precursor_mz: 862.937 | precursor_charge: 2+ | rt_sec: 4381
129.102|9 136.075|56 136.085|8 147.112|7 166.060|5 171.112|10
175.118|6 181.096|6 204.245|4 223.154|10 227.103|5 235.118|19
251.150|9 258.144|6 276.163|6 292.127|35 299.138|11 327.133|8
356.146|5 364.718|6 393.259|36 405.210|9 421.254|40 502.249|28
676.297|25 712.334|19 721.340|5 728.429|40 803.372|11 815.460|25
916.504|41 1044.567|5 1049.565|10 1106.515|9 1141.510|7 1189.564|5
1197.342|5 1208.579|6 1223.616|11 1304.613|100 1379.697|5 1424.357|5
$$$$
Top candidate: AVLHPTGPLYC[Propionamide]PEEK
Probability correct: 0.90
Modified residues: propionamide on C11 | Chemical formula: C78H121N19O23S | Calculated mass: 1723.8603 Da | Share of listed intensity explained: 62% | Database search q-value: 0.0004 | Organism: Mus musculus | Precursor neutral mass: 1723.859 Da | Order taken from the database: A1-V2, P5-T6, G7-Y10, P12-E14
Peaks accounted for: y1 (147.112); y4 (502.249); y5 (676.297); y9 (1106.515); y11 (1304.613); y12^2 (721.340); b2 (171.112); b4 (421.254); b10 (1049.565); b11 (1223.616); y1-H2O (129.102); y2-H2O (258.144); y12-H2O^2 (712.334); a4 (393.259); internal-LH-CO (223.154); internal-PE (227.103); internal-HP (235.118); internal-LH (251.150); internal-PEE (356.146); imm. Y (136.075)

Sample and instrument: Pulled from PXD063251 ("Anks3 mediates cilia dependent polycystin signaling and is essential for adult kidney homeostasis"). The sample was taken from Mus musculus. Anti-Anks3 immunoprecipitation with Protein G magnetic beads; SDS-PAGE, 75 kDa band excised, in-gel reduction, alkylation and trypsin digestion; nanoACQUITY C18 nanoLC, Orbitrap HCD MS/MS, label-free quantitation, triplicate injections. Conditions of this sample: strain: Pkd1 flox/flox; Pax8rtTA; TetOCre; material: primary kidney cell culture; extract: anti-Anks3 immunoprecipitate, 75 kDa gel band. Cleaved with trypsin. The experiment used Q Exactive Plus as its mass spectrometer.